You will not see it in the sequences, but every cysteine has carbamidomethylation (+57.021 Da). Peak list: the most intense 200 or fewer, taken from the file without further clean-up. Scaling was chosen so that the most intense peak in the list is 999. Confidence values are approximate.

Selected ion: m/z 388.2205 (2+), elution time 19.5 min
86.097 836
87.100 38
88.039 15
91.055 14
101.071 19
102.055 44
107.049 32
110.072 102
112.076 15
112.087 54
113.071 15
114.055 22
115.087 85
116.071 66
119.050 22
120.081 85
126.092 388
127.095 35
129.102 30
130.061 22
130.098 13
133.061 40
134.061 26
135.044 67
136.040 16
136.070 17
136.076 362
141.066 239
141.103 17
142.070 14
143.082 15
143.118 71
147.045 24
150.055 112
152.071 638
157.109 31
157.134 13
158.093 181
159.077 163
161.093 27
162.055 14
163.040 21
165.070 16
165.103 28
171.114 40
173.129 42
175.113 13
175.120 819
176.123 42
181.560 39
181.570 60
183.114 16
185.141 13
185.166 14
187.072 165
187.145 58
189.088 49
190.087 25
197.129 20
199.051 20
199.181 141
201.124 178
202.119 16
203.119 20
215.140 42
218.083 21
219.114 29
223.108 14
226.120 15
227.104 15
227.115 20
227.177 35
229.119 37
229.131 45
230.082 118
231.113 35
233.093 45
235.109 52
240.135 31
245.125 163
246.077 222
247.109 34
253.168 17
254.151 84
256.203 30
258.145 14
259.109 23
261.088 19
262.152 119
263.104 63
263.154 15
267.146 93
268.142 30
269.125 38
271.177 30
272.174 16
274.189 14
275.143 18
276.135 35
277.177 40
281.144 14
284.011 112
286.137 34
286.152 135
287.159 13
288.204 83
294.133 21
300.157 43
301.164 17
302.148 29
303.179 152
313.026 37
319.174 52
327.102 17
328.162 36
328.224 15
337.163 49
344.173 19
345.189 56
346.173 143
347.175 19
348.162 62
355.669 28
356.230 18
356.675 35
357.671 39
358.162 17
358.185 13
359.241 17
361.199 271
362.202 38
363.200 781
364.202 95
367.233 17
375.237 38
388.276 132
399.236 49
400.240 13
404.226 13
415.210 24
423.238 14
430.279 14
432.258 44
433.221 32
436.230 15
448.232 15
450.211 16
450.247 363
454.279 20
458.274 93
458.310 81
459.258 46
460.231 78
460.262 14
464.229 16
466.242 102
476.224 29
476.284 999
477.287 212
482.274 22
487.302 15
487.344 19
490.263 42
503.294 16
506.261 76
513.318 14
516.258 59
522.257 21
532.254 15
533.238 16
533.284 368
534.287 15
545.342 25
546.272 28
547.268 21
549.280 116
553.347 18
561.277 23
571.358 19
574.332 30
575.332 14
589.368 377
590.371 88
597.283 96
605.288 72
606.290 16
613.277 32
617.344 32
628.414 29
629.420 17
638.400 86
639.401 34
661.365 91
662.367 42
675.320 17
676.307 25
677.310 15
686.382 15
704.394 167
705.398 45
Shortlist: {"ADIITSR": "99%"}
Modifications: none | Calculated mass: 774.4236 Da | Precursor mass error: +3.7 ppm | Backbone bonds with an ion: 6 of 6 | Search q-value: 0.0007 | Organism: Saccharomyces cerevisiae | Measured neutral mass: 774.426 Da | Order not fixed by the main ion series: none
Annotated peaks:
imm L/I	86.097
imm L/I iso1	87.100
imm D	88.039
imm R-NH3	112.087
y1-H2O	157.109
y1-NH3	158.093
a2	159.077
internal TS-CO	161.093
y1	175.120
y1 iso1	176.123
b2	187.072
internal IT-CO	187.145
internal TS	189.088
internal IT-H2O	197.129
internal II-CO	199.181
internal IT	215.140
internal II	227.177
internal DI	229.119
y2-NH3	245.125
y2	262.152
y2 iso1	263.154
b3	300.157
internal IIT	328.224
y3-H2O	345.189
y3-NH3	346.173
y3-NH3 iso1	347.175
y3	363.200
y3 iso1	364.202
y4-H2O	458.274
y4-NH3	459.258
y4-NH3 iso1	460.262
y4	476.284
y4 iso1	477.287
y5-H2O	571.358
y5	589.368
y5 iso1	590.371
y6-H2O	686.382
y6	704.394
y6 iso1	705.398
Likely interfering peptide: ISGLSAAR [z=2] - b2 201.124, b3 258.145, y4 404.226, y6 574.332, y7 661.365

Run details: The specimen is from Saccharomyces cerevisiae. The sample: material: cells; medium: medium lacking leucine and uracil. Proteolysis: trypsin. Data were collected with HCD fragmentation on Orbitrap Eclipse.